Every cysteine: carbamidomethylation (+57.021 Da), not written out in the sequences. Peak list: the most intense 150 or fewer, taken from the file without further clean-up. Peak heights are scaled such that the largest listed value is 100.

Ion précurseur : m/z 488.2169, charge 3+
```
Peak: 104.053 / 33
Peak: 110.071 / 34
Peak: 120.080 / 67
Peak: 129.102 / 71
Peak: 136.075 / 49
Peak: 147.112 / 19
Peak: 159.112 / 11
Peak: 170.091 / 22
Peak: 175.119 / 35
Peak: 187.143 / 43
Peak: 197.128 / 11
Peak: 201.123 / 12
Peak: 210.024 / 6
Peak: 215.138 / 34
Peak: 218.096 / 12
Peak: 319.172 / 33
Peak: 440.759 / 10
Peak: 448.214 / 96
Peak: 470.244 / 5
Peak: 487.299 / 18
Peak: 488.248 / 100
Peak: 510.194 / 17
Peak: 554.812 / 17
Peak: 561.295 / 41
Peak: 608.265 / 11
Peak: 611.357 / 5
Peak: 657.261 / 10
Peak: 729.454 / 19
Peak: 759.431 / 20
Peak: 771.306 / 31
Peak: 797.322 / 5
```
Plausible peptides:
* DHGEAFNMLESGR - 99%
PTMs: none | Chemical formula: C60H91N19O22S | Calculated mass: 1461.6307 Da | Explained intensity: 44% | Cleavages seen: 7 of 12 | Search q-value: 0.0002 | Taxon: Pseudomonas putida | Order taken from the database: D1-A5, S11-G12
Peak annotations:
104.053 → imm M
110.071 → imm H
120.080 → imm F
175.119 → y(1)+
319.172 → y(3)+
448.214 → y(4)+
510.194 → b(5)+
561.295 → y(5)+
657.261 → b(6)+
771.306 → b(7)+

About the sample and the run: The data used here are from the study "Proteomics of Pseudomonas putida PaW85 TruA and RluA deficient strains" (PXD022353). In terms of species, the sample is from Pseudomonas putida KT2440. Conditions of this sample: strain: PaW85 (KT2440 isogenic); material: whole cells; genotype: rluA deletion; medium: M9 glucose + casamino acids; time: mid-log phase. Proteolytic enzyme: trypsin. The mass spectrometer was LTQ Orbitrap XL.